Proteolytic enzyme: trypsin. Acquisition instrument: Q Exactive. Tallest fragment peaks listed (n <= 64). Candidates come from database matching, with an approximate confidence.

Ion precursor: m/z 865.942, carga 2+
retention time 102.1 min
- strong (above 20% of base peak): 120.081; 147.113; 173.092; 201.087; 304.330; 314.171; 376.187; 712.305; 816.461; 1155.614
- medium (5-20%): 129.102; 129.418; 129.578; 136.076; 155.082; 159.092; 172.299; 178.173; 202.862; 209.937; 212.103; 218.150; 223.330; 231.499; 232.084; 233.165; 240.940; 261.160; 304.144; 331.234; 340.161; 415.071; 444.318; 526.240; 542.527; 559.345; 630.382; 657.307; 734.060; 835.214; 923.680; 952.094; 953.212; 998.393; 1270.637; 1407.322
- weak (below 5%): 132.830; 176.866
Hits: {"AELFDPNQWADILAK": "99%"}
Mods: none
Elemental formula: C80H119N19O24
Calculated monoisotopic mass: 1729.8675 Da
Explained intensity: 74%
Bond coverage: 11 of 14
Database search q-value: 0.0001
Measured neutral mass: 1729.869 Da
Residues whose order the peaks leave open: A1-E2, P6-Q8
Explained peaks: 201.087: b2; 314.171: b3; 120.081: immonium F; 1155.614: y10; 173.092: a2; 376.187: internal LFD; 147.113: y1; 712.305: internal PNQWAD; 816.461: y7; 129.102: y1-H2O; 340.161: internal PNQ; 1270.637: y11; 444.318: y4; 331.234: y3; 233.165: internal LF-CO; 630.382: y6; 218.150: y2; 261.160: internal LF; 212.103: internal PN; 159.092: immonium W; 559.345: y5; 526.240: internal PNQW